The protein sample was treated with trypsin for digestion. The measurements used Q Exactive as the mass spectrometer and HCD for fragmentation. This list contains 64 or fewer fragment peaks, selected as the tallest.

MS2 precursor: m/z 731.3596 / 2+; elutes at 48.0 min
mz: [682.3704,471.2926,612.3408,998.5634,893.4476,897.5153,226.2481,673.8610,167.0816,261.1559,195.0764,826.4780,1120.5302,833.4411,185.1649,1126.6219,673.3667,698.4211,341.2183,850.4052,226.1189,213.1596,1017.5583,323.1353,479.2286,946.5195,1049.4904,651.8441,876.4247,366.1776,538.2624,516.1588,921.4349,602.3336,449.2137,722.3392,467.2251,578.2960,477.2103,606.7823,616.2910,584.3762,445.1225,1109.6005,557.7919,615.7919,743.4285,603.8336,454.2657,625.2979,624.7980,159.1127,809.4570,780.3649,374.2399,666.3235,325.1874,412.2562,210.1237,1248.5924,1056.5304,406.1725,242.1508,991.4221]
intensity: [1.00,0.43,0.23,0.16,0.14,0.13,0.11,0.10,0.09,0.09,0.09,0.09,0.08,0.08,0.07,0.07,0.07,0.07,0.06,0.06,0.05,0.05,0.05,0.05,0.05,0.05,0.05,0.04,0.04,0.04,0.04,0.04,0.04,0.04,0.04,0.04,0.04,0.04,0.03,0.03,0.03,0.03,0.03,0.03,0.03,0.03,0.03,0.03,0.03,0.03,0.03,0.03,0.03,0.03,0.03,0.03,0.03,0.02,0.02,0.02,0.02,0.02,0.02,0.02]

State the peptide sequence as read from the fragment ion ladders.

Precursor m/z = 731.3596, charge = 2+, neutral mass = 1460.705 Da.

y fragments, read from the C-terminus, starting with one water and one proton (19.018):
y2 261.1559: +242.1381 = a gap that may be E + L/I, or K + N (this step gives no order)
y3 374.2399: +113.0840 = L/I
y4 471.2926: +97.0527 = P
y5 584.3762: +113.0836 = L/I
y6 698.4211: +114.0449 = N
y7 826.4780: +128.0569 = Q
y8 897.5153: +71.0373 = A
y9 998.5634: +101.0481 = T
y10 1126.6219: +128.0585 = Q
MH+ - last y ion: 335.09 = a gap that this step does not resolve

Together the steps give {335.09}QTAQNLPL{242.1381}, with each open stretch written as its mass. Read L as L or I.

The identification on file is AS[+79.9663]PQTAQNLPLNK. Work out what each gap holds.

335.09: AS[+79.9663]P, 335.088 by calculation
242.1381: NK, 242.138 by calculation
The peptide's calculated mass is 1460.702 Da.

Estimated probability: 99%
What each peak is: 261.1559 (y(2)); 374.2399 (y(3)); 471.2926 (y(4)); 584.3762 (y(5)); 698.4211 (y(6)); 826.4780 (y(7)); 897.5153 (y(8)); 998.5634 (y(9)); 1126.6219 (y(10)); 612.3408 (y(11)++); 991.4221 (b(9)); 454.2657 (y(4)-NH3); 809.4570 (y(7)-NH3); 1109.6005 (y(10)-NH3); 603.8336 (y(11)-NH3++); 366.1776 (b(4)-H3PO4); 467.2251 (b(5)-H3PO4); 538.2624 (b(6)-H3PO4); 666.3235 (b(7)-H3PO4); 780.3649 (b(8)-H3PO4); 893.4476 (b(9)-H3PO4); 682.3704 (p-H3PO4++); 226.1189 (internal PQ); 325.1874 (internal NLP)